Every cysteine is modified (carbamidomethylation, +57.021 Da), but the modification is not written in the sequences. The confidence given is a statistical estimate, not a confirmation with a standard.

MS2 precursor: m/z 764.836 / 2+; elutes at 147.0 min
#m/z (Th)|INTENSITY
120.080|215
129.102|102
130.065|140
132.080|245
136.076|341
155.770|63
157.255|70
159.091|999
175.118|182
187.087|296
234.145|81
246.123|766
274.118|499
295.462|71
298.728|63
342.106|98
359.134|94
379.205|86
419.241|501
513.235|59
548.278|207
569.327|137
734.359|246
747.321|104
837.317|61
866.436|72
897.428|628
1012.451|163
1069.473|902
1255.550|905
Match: SWWGDYWEPFR
Certainty: 99%
Modified residues: none | Formula: C76H89N17O18 | Calculated monoisotopic mass: 1527.6571 Da | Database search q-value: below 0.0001 | Protein's organism: Homo sapiens | Observed mass: 1527.657 Da | Residues the ladder does not order: S1-W2, P9-F10
Fragment ions: imm(F) at 120.08 | imm(Y) at 136.08 | imm(W) at 159.09 | y1 at 175.12 | a2 at 246.12 | b2 at 274.12 | internal WGD at 359.13 | y3 at 419.24 | y4 at 548.28 | y5 at 734.36 | y6 at 897.43 | y7 at 1012.45 | y8 at 1069.47 | y9 at 1255.55

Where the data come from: Biological source: Homo sapiens. Conditioned media (48 h supplement-free culture or L-PRF), 3 kDa ultrafiltration, BCA assay, 10 µg protein trypsin digested; 0.5 µg peptides on Ultimate 3000 nano-LC with Orbitrap Exploris 480, label-free quantitation. Sample conditions: material: L-PRF conditioned medium; extract: conditioned medium, 3 kDa ultrafiltration. Digestion enzyme: trypsin. Peptides were fragmented with HCD.